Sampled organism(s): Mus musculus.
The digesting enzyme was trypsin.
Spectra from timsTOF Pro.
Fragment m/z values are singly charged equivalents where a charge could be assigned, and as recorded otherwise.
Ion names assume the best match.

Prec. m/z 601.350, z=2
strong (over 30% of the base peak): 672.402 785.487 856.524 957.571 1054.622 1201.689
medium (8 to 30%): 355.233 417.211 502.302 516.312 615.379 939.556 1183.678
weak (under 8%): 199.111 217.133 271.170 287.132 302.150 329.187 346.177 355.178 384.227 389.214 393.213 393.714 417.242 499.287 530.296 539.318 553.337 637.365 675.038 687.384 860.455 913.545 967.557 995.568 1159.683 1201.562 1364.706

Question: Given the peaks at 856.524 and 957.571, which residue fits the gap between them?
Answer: It works out to 101.047, which fits threonine (T) (residue mass 101.048).

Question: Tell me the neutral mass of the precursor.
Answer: It comes to 1200.685 Da, via (m/z − 1.00728) × 2.

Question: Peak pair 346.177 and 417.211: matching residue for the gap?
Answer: Observed 71.034, residue mass 71.037, matched to alanine (A).

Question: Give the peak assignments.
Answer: 217.13 = a2, 287.13 = y2-NH3, 346.18 = b3, 389.21 = a4, 417.21 = b4, 417.24 = y3, 499.29 = y4-NH3, 502.30 = a5, 516.31 = y4, 530.30 = b5, 539.32 = internal-PTAIGV, 615.38 = y5, 672.40 = y6, 785.49 = y7, 856.52 = y8, 939.56 = y9-H2O, 957.57 = y9, 1054.62 = y10, 1201.69 = p

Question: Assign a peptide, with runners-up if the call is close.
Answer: FPTAIGVVLER (0.99)